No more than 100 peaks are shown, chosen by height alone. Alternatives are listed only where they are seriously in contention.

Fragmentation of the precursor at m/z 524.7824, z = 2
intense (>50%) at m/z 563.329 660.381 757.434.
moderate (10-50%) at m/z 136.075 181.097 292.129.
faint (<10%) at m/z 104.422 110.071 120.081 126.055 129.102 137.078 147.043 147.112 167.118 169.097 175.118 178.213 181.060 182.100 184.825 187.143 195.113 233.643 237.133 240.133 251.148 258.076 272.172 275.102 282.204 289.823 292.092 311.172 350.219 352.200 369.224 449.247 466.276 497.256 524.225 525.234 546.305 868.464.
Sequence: YQPPPPPPR
Match probability: 99%
Formula: C50H73N13O12; Theoretical neutral mass: 1047.5502 Da; Precursor mass error: +0.1 ppm; Cleavages seen: 7 of 8; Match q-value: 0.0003; Order taken from the database: Y1-Q2
Peak assignments: 136.075 Imm-Y | 137.078 Imm-Y iso1 | 167.118 int PP-CO | 175.118 y1 | 195.113 int PP | 233.643 y4++ | 272.172 y2 | 275.102 b2-NH3 | 292.129 b2 | 352.200 y3-NH3 | 369.224 y3 | 449.247 y4-NH3 | 466.276 y4 | 546.305 y5-NH3 | 563.329 y5 | 660.381 y6 | 757.434 y7 | 868.464 y8-NH3

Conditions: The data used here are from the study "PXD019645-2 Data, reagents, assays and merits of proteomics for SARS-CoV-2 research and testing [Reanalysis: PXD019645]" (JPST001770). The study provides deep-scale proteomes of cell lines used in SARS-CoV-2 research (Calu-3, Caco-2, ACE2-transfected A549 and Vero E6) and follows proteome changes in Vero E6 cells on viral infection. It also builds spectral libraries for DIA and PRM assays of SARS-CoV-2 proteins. Protease for the digest: trypsin. Acquisition was done on Orbitrap Fusion Lumos.